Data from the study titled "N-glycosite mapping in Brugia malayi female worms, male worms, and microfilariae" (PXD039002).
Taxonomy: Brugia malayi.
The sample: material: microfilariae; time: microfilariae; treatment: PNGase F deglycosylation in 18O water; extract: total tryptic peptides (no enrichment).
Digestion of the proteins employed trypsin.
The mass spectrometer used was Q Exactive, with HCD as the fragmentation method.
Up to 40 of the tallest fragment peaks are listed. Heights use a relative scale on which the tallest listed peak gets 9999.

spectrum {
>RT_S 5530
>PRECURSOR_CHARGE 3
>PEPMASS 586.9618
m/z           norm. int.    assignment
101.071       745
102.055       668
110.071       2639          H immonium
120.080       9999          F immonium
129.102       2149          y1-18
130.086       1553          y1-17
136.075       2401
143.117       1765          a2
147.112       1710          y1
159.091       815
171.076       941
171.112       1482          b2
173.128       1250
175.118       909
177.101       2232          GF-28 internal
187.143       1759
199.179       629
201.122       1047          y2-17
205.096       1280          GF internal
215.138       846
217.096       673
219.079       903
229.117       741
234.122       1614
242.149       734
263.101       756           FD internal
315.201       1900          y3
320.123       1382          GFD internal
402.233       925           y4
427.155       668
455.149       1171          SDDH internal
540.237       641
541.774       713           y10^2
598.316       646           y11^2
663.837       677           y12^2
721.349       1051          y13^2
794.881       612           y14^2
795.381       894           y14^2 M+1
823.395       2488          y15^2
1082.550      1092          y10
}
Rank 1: IGFDMLSDDHILSPAK
ID confidence: confident, 99%
Modified residues: none
Elemental formula: C78H123N19O25S
Calculated monoisotopic mass: 1757.8658 Da
Matched intensity: 70%
From protein: Bm4759 (Bm4759, A0A0K0JG16)
Protein positions: 72-87
Observed mass: 1757.864 Da